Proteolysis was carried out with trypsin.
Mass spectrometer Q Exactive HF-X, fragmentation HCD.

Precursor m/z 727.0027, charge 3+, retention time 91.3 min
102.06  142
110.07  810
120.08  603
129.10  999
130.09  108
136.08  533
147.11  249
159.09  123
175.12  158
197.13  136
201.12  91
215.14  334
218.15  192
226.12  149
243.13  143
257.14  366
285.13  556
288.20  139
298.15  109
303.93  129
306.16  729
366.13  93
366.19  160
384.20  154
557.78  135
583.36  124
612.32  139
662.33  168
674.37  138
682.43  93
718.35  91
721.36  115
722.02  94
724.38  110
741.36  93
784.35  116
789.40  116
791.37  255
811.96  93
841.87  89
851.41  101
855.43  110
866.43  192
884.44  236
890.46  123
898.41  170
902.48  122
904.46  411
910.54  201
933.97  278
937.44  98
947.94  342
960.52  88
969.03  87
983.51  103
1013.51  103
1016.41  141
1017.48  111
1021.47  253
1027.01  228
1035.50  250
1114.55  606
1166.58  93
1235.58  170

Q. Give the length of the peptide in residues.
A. 17 residues long.

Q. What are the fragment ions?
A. 175.12 is y1, 306.16 is y2, 662.33 is y5, 791.37 is y6, 904.46 is y7, 1035.50 is y8, 784.35 is y12 2+, 841.87 is y13 2+, 898.41 is y14 2+, 947.94 is y15 2+, 1021.47 is y16 2+, 285.13 is b2, 384.20 is b3, 612.32 is b5, 741.36 is b6, 1016.41 is b8, 937.44 is b15 2+, 1017.48 is y8-H2O, 366.19 is b3-H2O, 257.14 is a2, 215.14 is int(LE-CO), 243.13 is int(LE), 102.06 is E immonium, 110.07 is H immonium, 120.08 is F immonium

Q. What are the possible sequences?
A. HFVLDEC[Carbamidomethyl]DKMLEQLDMR (high)

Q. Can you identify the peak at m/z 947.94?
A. m/z 947.94 represents y15 2+, namely the last 15 residues (VLDECDKMLEQLDMR), charge 2+.

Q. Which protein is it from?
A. ATP-dependent RNA helicase DDX39A (Ddx39a, Q8VDW0), residues 191 to 207.

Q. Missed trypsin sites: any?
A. The number of missed sites is 1: after K9.

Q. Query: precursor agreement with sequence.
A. A theoretical m/z of 727.0042 puts the error at -2.1 ppm.